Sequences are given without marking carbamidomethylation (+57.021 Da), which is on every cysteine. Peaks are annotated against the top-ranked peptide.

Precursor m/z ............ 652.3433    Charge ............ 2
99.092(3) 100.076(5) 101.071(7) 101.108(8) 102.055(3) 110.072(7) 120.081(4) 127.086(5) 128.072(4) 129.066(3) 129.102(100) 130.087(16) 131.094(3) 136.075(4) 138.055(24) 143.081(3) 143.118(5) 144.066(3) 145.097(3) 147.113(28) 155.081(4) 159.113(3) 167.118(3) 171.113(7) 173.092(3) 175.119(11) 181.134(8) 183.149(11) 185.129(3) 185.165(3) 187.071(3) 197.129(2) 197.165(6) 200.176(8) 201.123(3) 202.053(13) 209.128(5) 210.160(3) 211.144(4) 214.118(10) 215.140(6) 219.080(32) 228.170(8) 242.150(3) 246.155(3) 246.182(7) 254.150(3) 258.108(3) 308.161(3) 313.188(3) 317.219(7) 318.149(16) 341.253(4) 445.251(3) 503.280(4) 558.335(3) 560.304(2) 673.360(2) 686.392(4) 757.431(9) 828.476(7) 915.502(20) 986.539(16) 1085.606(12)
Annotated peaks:
175.119  y1
246.155  y2
445.251  y4
558.335  y5
686.392  y6
757.431  y7
828.476  y8
915.502  y9
986.539  y10
1085.606  y11
219.080  b2
318.149  b3
155.081  b2-CH4SO
254.150  b3-CH4SO
313.188  int. AQL
101.071  imm Q
Putative IDs:
- AM(+15.99)VASAAQLAQAR (0.99)
Calculated monoisotopic mass: 1302.6714 Da; Share of listed intensity explained: 29%; Taxon: Taeniopygia guttata; Observed mass: 1302.672 Da

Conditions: Derived from Taeniopygia guttata. Conditions of this sample: run type: fraction series; extract: RIPA buffer protein extract, SDS-PAGE in-gel tryptic digest. Digestion protease: trypsin. Which instrument and fragmentation? Q Exactive and HCD.